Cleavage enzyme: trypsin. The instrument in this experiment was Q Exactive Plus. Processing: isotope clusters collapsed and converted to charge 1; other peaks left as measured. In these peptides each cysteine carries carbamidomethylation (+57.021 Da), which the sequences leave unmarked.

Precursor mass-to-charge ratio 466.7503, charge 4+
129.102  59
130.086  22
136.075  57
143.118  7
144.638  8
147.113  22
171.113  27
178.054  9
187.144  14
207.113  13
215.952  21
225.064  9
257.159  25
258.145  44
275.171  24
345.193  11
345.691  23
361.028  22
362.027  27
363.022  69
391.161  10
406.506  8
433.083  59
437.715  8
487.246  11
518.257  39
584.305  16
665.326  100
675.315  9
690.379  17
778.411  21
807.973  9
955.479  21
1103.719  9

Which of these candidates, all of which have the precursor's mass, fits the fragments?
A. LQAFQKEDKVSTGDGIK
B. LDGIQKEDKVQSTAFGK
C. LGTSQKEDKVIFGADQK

Best fit: C

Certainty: confident, 99%
Peaks accounted for: 147.113 = y1; 275.171 = y2; 518.257 = y5; 665.326 = y6; 778.411 = y7; 584.305 = y16 3+; 171.113 = b2; 487.246 = b5; 129.102 = y1-H2O; 130.086 = y1-NH3; 257.159 = y2-H2O; 258.145 = y2-NH3; 143.118 = a2; 391.161 = internal FGAD